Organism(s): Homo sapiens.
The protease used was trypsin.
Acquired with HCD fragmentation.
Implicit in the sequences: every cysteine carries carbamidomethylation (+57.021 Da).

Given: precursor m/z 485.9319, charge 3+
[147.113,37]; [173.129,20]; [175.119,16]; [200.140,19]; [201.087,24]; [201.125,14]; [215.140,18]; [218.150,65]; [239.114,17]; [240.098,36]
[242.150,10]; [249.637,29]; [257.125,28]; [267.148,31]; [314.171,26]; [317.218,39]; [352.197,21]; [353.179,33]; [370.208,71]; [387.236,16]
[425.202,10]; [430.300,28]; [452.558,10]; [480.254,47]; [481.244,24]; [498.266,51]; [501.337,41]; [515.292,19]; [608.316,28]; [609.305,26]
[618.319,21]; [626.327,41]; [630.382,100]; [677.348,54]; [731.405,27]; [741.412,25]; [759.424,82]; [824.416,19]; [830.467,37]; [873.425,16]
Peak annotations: 147.113 (y1), 200.140 (y2-H2O), 201.087 (int(AE)), 201.125 (y2-NH3), 218.150 (y2), 239.114 (b2-H2O), 240.098 (b2-NH3), 242.150 (int(QL)), 257.125 (b2), 314.171 (int(EAL)), 317.218 (y3), 352.197 (b3-H2O), 353.179 (b3-NH3), 370.208 (b3), 430.300 (y4), 480.254 (p-NH3(3+)), 481.244 (b4-NH3), 498.266 (b4), 501.337 (y5), 608.316 (b5-H2O), 609.305 (b5-NH3), 626.327 (b5), 630.382 (y6), 741.412 (y7-H2O), 759.424 (y7), 830.467 (y8)
Suggested sequence: QQLQQAEEALVAK (prob. 99%)
Theoretical neutral mass: 1454.7729 Da
Share of listed intensity explained: 76%
Bonds covered: 11 of 12
From protein: NF-kappa-B essential modulator (IKBKG, Q9Y6K9)
Protein's organism: Homo sapiens
Measured neutral mass: 1454.774 Da
Order not fixed by the main ion series: none